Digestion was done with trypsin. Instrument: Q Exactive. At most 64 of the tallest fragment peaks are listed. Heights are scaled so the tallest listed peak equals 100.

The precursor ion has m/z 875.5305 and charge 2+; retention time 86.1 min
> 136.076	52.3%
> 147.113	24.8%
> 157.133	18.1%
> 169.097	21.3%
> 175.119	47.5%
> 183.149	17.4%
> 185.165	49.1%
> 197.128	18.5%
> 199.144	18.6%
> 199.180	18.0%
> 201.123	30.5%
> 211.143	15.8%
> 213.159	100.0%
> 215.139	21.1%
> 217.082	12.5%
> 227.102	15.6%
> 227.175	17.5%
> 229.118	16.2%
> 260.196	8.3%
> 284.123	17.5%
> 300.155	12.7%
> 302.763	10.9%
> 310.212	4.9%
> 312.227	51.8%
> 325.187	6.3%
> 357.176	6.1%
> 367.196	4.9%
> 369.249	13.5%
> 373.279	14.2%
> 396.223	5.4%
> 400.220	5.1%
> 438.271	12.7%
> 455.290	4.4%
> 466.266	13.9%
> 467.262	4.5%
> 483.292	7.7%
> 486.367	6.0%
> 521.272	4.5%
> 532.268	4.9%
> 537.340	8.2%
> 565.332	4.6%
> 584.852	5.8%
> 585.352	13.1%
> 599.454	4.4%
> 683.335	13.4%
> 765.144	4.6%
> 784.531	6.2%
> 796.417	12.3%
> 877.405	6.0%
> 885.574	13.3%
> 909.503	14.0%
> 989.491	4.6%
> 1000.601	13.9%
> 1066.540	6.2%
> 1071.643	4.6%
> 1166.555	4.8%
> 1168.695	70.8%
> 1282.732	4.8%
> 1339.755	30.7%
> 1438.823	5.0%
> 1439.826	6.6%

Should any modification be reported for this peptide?
Yes, the peptide has deamidation on N9.

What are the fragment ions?
147.113: y1, 260.196: y2, 373.279: y3, 486.367: y4, 599.454: y5, 784.531: y7, 885.574: y8, 1000.601: y9, 1071.643: y10, 1168.695: y11, 584.852: y11^2, 1282.732: y12, 1339.755: y13, 1438.823: y14, 213.159: b2, 312.227: b3, 565.332: b6-NH3, 185.165: a2, 169.097: int. PA, 199.144: int. VV, 199.180: int. LI-CO, 217.082: int. N[Deamidated]T, 227.175: int. LI, 284.123: int. PAN[Deamidated], 369.249: int. LVVG, 400.220: int. TNAL, 1439.826: y14 M+1

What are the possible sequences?
VLVVGNPAN[Deamidated]TNALILLK
Probability correct: 99%